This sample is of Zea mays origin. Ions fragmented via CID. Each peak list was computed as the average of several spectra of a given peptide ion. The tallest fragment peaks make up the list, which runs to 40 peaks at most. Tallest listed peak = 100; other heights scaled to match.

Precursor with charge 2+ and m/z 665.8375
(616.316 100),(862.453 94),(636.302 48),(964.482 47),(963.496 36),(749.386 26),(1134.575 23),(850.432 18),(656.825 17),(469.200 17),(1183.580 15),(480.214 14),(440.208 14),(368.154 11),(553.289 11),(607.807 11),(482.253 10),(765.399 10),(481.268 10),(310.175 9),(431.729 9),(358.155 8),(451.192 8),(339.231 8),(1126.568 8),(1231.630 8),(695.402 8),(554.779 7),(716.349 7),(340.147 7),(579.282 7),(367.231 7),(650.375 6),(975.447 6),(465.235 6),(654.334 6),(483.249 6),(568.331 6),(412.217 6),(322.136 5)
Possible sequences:
1. FGYTPDNLIYK (prob. 99%)
Modified residues: none | Elemental formula: C64H91N13O18 | Theoretical neutral mass: 1329.6605 Da | Explained intensity: 42% | Bonds covered: 6 of 10 | Order not shown by the fragments: N7-K11
Matched peaks:
- 650.38: y(5)
- 765.40: y(6)
- 862.45: y(7)
- 431.73: y(7)++
- 963.50: y(8)
- 482.25: y(8)++
- 1126.57: y(9)
- 1183.58: y(10)
- 368.15: b(3)
- 469.20: b(4)
- 554.78: y(9)-H2O++
- 451.19: b(4)-H2O
- 656.83: precursor-H2O++
- 322.14: GYT internal
- 440.21: PDNL internal
- 553.29: PDNLI internal
- 716.35: PDNLIY internal